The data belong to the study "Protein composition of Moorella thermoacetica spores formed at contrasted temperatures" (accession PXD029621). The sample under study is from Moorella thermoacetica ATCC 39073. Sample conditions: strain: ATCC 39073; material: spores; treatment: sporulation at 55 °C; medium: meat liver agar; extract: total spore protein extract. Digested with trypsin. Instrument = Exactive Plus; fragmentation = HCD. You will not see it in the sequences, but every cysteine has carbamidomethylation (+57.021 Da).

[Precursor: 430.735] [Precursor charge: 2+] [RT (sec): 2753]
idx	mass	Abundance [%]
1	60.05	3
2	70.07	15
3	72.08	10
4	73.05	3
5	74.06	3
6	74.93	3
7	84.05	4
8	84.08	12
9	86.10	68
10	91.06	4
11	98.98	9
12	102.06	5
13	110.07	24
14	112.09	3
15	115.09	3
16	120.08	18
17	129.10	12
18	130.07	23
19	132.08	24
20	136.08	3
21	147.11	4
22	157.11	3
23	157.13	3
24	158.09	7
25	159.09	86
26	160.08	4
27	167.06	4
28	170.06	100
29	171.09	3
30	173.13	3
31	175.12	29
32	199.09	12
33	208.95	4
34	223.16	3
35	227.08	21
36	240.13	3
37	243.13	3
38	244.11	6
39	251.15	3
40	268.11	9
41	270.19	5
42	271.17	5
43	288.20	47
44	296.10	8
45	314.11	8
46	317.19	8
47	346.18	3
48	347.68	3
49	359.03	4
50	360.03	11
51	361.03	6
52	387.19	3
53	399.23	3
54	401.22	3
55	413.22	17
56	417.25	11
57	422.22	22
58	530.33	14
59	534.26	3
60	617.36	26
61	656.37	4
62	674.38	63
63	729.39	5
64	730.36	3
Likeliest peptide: WGSLEIR (prob. 0.99)
PTMs: none; Formula: C39H61N11O11; Calculated mass: 859.4552 Da; Intensity explained: 50%; Cleavages seen: 6 of 6; Neutral mass: 859.455 Da; Order taken from the database: none
Assigned peaks:
- 159.09: Imm-W
- 86.10: Imm-L/I
- 674.38: y6+
- 288.20: y2+
- 175.12: y1+
- 617.36: y5+
- 422.22: precursor-NH3++
- 530.33: y4+
- 417.25: y3+
- 158.09: y1-NH3+
- 244.11: b2+
- 270.19: y2-H2O+
- 271.17: y2-NH3+
- 102.06: Imm-E
- 656.37: y6-H2O+
- 84.05: Imm-E-H2O
- 387.19: GSLE internal
- 112.09: Imm-R-NH3
- 60.05: Imm-S
- 243.13: LE internal
- 399.23: y3-H2O+
- 157.11: y1-H2O+